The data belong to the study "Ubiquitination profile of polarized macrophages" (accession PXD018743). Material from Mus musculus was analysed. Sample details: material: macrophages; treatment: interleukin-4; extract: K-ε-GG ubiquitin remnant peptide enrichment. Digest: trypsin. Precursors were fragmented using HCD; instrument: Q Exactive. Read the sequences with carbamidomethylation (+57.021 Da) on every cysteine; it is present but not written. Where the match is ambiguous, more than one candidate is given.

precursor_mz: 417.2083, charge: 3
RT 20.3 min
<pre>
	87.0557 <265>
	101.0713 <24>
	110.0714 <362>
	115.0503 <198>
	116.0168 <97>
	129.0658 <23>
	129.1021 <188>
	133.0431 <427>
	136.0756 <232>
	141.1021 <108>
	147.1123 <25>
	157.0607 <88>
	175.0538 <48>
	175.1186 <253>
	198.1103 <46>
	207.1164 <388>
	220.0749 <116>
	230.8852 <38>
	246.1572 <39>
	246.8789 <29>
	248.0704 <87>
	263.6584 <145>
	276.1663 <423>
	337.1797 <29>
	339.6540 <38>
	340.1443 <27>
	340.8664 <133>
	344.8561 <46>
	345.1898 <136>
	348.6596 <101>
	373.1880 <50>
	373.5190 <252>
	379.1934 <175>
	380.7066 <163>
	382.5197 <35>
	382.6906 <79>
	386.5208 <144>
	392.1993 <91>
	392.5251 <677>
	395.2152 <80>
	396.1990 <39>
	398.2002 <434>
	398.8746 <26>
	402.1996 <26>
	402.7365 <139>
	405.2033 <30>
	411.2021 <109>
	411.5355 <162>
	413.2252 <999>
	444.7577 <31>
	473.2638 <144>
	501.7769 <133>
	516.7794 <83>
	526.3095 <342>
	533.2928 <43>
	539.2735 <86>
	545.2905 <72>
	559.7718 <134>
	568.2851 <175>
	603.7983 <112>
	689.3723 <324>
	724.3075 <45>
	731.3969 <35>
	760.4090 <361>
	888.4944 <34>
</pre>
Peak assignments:
413.2252,y3
133.0431,a1
276.1663,y2
207.1164,y3^2
110.0714,H immonium
760.4090,y6
526.3095,y4
689.3723,y5
175.1186,y1
136.0756,Y immonium
380.7066,y6^2
411.5355,precursor-17^3
263.6584,y4^2
345.1898,y5^2
501.7769,y7^2
220.0749,a2
411.2021,precursor-18^3
248.0704,b2
395.2152,y3-18
545.2905,y8^2
198.1103,y3-18^2
724.3075,b5
396.1990,y3-17
Rank 1: CSK[GG]AYIHTR
Est. probability: 0.99
Modified residues: a diglycine remnant of ubiquitin on K3
Formula: C52H84N18O16S
Calculated monoisotopic mass: 1248.6033 Da
Mass error: -0.2 ppm
Backbone bonds with an ion: 8 of 8
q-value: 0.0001
Measured neutral mass: 1248.603 Da
Order not shown by the fragments: none